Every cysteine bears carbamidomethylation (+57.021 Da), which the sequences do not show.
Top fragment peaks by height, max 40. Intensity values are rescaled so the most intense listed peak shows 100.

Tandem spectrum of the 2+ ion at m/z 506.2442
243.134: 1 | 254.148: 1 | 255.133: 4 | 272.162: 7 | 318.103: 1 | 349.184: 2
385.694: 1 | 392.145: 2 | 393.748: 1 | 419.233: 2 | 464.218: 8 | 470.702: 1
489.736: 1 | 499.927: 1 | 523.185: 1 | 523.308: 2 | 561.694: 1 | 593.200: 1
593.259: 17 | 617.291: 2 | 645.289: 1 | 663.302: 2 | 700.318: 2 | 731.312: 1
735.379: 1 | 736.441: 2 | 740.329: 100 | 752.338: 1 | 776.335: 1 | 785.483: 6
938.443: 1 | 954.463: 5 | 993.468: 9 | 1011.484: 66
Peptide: GK(+86.04)FEDMAK (confidence 0.90)
PTMs: hydroxyisobutyrylation on K2; Chemical formula: C44H70N10O15S; Calculated mass: 1010.4743 Da; Backbone bonds with an ion: 5 of 7; Precursor neutral mass: 1010.474 Da
Assignments: y3+ +MAK at 349.184 | y4+ +D at 464.218 | y5+ +E at 593.259 | y6+ +F at 740.329 | y7+ +K(+86.04) at 954.463 | b2+ +GK(+86.04) at 272.162 | b3+ +F at 419.233 | b5+ +ED at 663.302 | b2-H2O+ at 254.148 | b2-NH3+ at 255.133 | b5-H2O+ at 645.289 | b6-H2O+ at 776.335 | precursor+ at 1011.484 | internal-FED at 392.145 | internal-FEDM at 523.185

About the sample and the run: The specimen is from Mus musculus. Sample details: material: kidney. Digest: trypsin. The data come from timsTOF Pro. Multiply charged fragments may be listed at their singly charged m/z, since the data were charge-deconvoluted.